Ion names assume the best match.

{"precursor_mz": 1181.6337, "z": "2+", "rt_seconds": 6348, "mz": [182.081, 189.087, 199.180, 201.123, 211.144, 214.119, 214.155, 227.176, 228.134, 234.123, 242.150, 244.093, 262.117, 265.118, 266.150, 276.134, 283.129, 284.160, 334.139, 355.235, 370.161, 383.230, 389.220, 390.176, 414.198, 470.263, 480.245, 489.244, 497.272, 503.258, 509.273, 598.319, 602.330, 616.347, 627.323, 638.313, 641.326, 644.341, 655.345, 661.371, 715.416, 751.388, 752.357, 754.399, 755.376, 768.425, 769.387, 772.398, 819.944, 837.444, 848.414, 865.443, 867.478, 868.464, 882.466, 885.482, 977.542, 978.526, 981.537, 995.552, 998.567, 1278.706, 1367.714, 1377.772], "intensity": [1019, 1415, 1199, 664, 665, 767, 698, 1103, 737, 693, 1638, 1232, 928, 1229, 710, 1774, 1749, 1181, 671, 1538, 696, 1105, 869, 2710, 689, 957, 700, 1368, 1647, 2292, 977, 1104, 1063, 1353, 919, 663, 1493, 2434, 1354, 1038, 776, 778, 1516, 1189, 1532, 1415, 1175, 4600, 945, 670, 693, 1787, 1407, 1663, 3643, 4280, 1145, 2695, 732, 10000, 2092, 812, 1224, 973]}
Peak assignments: 182.08: y1 +Y, 283.13: y2 +T, 370.16: y3 +S, 1367.71: y12, 227.18: b2 +LL, 355.24: b3 +Q, 470.26: b4 +D, 598.32: b5 +Q, 655.35: b6 +G, 768.43: b7 +L, 882.47: b8 +N, 995.55: b9 +I, 1278.71: b12 +PSV, 1377.77: b13 +V, 265.12: y2-H2O, 638.31: b6-NH3, 865.44: b8-NH3, 977.54: b9-H2O, 978.53: b9-NH3, 199.18: a2, 266.15: internal PSV-H2O, 284.16: internal PSV, 383.23: internal PSVV, 389.22: internal FQI, 390.18: internal NFQ, 414.20: internal DQGL, 489.24: internal VNFQ, 497.27: internal PSVVN, 503.26: internal NFQI, 644.34: internal PSVVNF
Potential peptides:
- LLQDQGLNIPSVVNFQIISTY, almost certain, 99%
Formula: C108H172N26O33; Theoretical neutral mass: 2361.2580 Da; Explained intensity: 54%; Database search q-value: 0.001; Protein: Zinc finger CCCH-type antiviral protein 1-like (ZC3HAV1L, Q96H79); Position in protein: 221-241; Protein's organism: Homo sapiens; Neutral mass: 2361.253 Da; Peptide ends: one end was not made by the enzyme; Residues whose order the peaks leave open: P10-V12, N14-I18

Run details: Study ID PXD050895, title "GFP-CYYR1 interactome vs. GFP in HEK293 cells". Material from Homo sapiens was analysed. The sample: strain: HEK293; material: cell lysate; extract: GFP-Trap affinity pull-down. The sample was digested using trypsin. How were the spectra acquired? On Q Exactive HF-X, using HCD.